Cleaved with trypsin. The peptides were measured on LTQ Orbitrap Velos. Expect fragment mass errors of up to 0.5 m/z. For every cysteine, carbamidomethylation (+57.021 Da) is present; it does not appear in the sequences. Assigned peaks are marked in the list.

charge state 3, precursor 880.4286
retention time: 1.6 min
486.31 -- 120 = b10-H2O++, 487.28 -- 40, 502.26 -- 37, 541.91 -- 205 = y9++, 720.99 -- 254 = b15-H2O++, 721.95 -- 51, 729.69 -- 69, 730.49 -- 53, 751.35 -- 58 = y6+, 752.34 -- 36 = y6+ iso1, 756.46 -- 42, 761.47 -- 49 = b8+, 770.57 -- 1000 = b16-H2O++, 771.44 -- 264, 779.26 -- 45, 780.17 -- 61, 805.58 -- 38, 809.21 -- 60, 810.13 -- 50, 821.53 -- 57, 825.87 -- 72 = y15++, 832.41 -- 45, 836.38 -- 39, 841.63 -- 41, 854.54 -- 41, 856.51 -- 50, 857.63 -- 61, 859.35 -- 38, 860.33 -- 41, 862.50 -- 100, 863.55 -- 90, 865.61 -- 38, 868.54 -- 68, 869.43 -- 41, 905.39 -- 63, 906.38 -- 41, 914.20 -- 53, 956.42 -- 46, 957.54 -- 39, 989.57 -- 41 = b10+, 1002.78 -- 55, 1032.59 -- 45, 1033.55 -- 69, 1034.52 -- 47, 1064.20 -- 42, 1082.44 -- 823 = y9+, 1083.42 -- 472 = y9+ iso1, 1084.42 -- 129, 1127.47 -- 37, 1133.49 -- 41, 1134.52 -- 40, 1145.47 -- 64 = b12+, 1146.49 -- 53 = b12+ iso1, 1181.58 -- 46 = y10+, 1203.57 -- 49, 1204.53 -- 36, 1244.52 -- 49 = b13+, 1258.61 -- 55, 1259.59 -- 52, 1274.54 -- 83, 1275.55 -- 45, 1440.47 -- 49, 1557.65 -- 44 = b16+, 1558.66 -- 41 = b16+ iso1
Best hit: ASESLSGELDGVVITVPAYFDDAQR (90%)
PTMs: none | Molecular formula: C115H179N29O42 | Theoretical neutral mass: 2638.2762 Da | Precursor mass error: -4.6 ppm | Explained intensity: 56% | Bond coverage: 7 of 24 | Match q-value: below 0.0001 | Precursor neutral mass: 2638.264 Da | Residues the ladder does not order: A1-E8, L9-D10, G11-V12, I14-T15, P17-Y19, F20-R25